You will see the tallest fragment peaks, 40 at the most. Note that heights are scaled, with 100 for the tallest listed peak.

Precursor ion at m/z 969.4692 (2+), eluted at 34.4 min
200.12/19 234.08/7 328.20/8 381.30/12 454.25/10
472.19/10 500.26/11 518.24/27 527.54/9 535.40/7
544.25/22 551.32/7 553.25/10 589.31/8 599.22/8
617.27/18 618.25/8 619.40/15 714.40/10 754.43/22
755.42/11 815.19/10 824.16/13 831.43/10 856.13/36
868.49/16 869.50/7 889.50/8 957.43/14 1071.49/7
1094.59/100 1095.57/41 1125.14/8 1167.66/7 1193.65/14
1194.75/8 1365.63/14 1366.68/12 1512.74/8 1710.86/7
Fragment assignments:
a2 200.12
y2 234.08
y3 381.30
y4 544.25
y6 754.43
y6 isotope 755.42
y15++ 856.13
y7 868.49
y7 isotope 869.50
y9 1094.59
y9 isotope 1095.57
b11-NH3 1167.66
y10 1193.65
y10 isotope 1194.75
y12 1365.63
y12 isotope 1366.68
y13 1512.74
y15 1710.86
Top candidate: NIPTM[+15.9949]GDVPENPIYFSK
Confidence in the match: confident, 99%
Mods: oxidation on M5
Elemental formula: C87H132N20O28S
Theoretical neutral mass: 1936.9241 Da
Intensity explained: 60%
Backbone bonds with an ion: 10 of 16
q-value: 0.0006
Order not fixed by the main ion series: N1-I2, P3-T4, G6-D7, P9-E10, P12-I13, S16-K17

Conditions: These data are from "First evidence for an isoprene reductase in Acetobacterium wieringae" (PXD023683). Recorded for this sample: organism: enrichment culture (Acetobacterium wieringae and Comamonas sp.); material: cells; medium: H2/bicarbonate minimal medium; treatment: no isoprene; time: 10 days. Protein digestion was performed with trypsin. Fragment spectra were generated by HCD and measured on Orbitrap Fusion Lumos. Fragment m/z values are accurate only to about 0.5.